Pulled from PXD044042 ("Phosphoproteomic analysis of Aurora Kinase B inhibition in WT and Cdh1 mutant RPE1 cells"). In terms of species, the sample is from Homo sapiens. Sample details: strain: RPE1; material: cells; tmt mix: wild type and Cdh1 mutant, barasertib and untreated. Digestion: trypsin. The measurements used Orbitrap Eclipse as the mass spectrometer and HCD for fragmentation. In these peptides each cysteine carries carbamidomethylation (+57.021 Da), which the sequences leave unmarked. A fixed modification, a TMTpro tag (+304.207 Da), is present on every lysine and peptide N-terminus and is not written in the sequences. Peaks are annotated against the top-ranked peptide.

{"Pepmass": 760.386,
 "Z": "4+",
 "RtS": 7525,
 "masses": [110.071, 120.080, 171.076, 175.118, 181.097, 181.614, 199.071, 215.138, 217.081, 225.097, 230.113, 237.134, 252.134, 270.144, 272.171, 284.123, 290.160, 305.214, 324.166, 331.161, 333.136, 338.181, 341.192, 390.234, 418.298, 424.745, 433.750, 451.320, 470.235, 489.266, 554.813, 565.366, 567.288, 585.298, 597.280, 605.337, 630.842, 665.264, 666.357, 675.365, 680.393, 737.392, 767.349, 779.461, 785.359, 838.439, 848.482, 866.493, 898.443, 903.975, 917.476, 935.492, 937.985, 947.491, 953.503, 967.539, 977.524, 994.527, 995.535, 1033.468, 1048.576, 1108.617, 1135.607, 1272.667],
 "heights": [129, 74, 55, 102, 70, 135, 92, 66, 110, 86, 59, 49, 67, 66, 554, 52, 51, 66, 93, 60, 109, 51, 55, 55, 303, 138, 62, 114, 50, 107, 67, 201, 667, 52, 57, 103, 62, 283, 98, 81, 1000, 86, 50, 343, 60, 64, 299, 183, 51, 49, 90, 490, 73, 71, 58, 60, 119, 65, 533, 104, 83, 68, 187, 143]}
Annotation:
  110.071 H immonium
  120.080 F immonium
  175.118 y1
  199.071 internal SE-H2O
  215.138 internal IT
  217.081 internal SE
  225.097 internal HS
  230.113 internal SAA
  237.134 internal VH
  252.134 internal PTA-H2O
  270.144 internal PTA
  272.171 y2
  305.214 intact tag
  324.166 internal VHS
  331.161 internal TSAA
  333.136 y5++
  338.181 internal HSL
  341.192 y3-H3PO4
  418.298 b1
  470.235 y4-H3PO4
  565.366 b2
  567.288 y5-H3PO4
  665.264 y5
  666.357 y6-H3PO4
  680.393 b3
  737.392 y7-H3PO4
  779.461 b4
  838.439 y8-H3PO4
  848.482 b5-H2O
  866.493 b5
  935.492 y9-H3PO4
  937.985 b15-H2O++
  967.539 a6
  977.524 b6-H2O
  994.527 b16-H2O++
  995.535 b6
  1033.468 y9
  1048.576 y10-H3PO4
  1108.617 b7
  1135.607 y11-H3PO4
  1272.667 y12-H3PO4
Likeliest peptide: LFDVSEITSAAMVHSLPTAVPES[Phospho]PR
Estimated probability: 0.99
Other contenders: nothing close
Mods: phosphorylation on S23
Chemical formula: C125[13C]7H214N31[15N]2O44PS
Monoisotopic mass: 3037.5156 Da
Share of listed intensity explained: 81%
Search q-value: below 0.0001
Source protein: La-related protein 1B (LARP1B, Q659C4)
Taxon: Homo sapiens
Measured neutral mass: 3037.515 Da